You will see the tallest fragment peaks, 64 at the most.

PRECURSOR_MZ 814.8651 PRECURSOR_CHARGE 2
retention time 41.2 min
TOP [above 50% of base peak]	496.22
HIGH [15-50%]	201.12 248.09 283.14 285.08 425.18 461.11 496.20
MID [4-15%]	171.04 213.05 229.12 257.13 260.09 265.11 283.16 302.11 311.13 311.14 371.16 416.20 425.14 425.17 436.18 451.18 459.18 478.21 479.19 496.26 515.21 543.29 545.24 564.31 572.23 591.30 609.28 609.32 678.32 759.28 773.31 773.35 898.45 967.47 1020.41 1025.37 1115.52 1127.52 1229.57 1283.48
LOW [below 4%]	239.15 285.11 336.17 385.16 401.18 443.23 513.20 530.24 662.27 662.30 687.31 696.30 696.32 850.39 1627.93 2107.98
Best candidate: [Gln->pyro-Glu]-QGAANALSGDVWDIDN
Confidence: probable
Could also be: nothing close
Monoisotopic mass: 1627.7114 Da
Intensity explained: 46%
Bond coverage: 7 of 15
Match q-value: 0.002
Protein's organism: Homo sapiens
Order not shown by the fragments: Q1-A4, G9-V11, W12-I14, D15-N16
Labelled peaks:
- 248.09: y2
- 257.13: int(AAN)
- 260.09: int(SGD)
- 283.14: a4
- 311.14: b4
- 401.18: int(DVW)
- 425.18: b5
- 459.18: y4-NH3
- 478.21: b6-H2O
- 479.19: b6-NH3
- 496.22: b6
- 591.30: b7-H2O
- 609.32: b7
- 662.27: y5
- 678.32: b8-H2O
- 696.32: b8
- 850.39: b10-H2O
- 967.47: b11
- 1020.41: y9
- 1115.52: y10-H2O

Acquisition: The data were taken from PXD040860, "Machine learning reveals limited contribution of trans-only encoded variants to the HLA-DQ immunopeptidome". Source organism: Homo sapiens. Recorded for this sample: run type: fraction series; strain: IHW09063; material: HLA-homozygous B lymphoblastoid cells; medium: RPMI with 15% fetal bovine serum and sodium pyruvate; extract: HLA-DQ-bound peptides (SPVL3 antibody affinity eluate); fraction: RP-HPLC fraction 24. Data were acquired on peptides that had not been treated with a protease. MS instrument: TripleTOF 5600.